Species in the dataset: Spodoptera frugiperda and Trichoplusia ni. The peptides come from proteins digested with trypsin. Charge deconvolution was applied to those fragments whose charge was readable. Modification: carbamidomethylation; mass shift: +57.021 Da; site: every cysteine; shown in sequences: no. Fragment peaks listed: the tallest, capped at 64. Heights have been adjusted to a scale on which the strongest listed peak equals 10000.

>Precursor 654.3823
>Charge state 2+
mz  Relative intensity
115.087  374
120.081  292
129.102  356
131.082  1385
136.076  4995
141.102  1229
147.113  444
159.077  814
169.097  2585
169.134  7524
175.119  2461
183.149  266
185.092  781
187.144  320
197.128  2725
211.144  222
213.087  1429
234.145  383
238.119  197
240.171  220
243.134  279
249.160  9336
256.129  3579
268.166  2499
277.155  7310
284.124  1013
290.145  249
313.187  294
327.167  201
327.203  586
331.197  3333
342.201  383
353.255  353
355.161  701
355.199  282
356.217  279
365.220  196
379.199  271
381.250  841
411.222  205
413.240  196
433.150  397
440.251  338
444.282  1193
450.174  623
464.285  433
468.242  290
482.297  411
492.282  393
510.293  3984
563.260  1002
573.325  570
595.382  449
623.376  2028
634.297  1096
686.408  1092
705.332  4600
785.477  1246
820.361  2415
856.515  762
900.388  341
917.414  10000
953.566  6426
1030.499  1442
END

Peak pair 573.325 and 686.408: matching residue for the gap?
The interval measures 113.083 and matches leucine or isoleucine (L/I), residue mass 113.084.

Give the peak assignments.
147.113 (y1 +K), 234.145 (y2 +S), 331.197 (y3 +P), 444.282 (y4 +I), 573.325 (y5 +E), 686.408 (y6 +L), 785.477 (y7 +V), 856.515 (y8 +A), 953.566 (y9 +P), 159.077 (b2 +SA), 256.129 (b3 +P), 355.199 (b4 +V), 129.102 (y1-H2O), 313.187 (y3-H2O), 238.119 (b3-H2O), 131.082 (a2), 327.203 (a4), 268.166 (int. APV), 342.201 (int. VLE), 356.217 (int. LEI), 365.220 (int. APVP), 381.250 (int. PAVL), 413.240 (int. AVLE), 464.285 (int. PVPAV), 510.293 (int. PAVLE), 623.376 (int. PAVLEI)

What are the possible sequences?
1. SAPVPAVLEIPSK (0.99)

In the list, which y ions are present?
y1, y2, y3, y4, y5, y6, y7, y8 and y9.

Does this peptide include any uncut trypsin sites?
Zero.

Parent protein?
V-type proton ATPase subunit F (LOC118268252, A0A2H1W7V9, Spodoptera frugiperda), residues 86 to 98.

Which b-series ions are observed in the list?
b2, b3 and b4.